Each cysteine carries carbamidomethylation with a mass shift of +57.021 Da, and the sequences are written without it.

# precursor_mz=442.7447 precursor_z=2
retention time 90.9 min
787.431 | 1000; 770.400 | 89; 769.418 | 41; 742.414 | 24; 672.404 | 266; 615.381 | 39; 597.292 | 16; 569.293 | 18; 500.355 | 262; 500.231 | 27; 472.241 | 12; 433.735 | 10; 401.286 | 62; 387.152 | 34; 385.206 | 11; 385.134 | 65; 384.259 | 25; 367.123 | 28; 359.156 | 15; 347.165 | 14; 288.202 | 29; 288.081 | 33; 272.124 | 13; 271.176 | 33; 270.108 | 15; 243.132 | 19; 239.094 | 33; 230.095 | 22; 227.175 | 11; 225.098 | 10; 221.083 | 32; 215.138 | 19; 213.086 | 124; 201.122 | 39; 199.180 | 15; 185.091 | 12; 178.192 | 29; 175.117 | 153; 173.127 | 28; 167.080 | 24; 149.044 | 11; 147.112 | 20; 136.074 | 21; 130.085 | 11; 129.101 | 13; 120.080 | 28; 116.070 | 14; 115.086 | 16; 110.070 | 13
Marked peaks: 787.431 is y7; 672.404 is y6; 175.117 is y1; 213.086 is b2; 770.400 is y7-NH3; 401.286 is y3; 769.418 is y7-H2O; 387.152 is internal DAAE; 271.176 is y2-NH3; 288.202 is y2; 384.259 is y3-NH3; 243.132 is internal EI; 215.138 is internal EI-CO; 569.293 is a6; 597.292 is b6; 199.180 is internal IL-CO; 272.124 is internal AAE; 185.091 is a2; 385.206 is internal AAEI; 227.175 is internal IL; 433.735 is p-H2O²⁺
Assignment: PDAAEILR
Probability: 98%
Modifications: none | Calculated mass: 883.4763 Da | Matched intensity: 69% | Bond coverage: 5 of 7 | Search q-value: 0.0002 | From protein: CAP-Gly domain-containing linker protein 2 (CLIP2, Q9UDT6) | Location: 537-544 | Protein's organism: Homo sapiens

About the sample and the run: The sample material stems from Homo sapiens. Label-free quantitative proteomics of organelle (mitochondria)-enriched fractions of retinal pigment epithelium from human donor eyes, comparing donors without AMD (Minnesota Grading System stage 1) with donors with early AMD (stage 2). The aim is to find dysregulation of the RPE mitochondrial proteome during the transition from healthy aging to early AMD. Sample conditions: material: retinal pigment epithelium, organelle-enriched fraction; clinical group: no AMD (Minnesota Grading System stage 1). The proteins had been digested by trypsin. Note that the instrument was Orbitrap Fusion Lumos.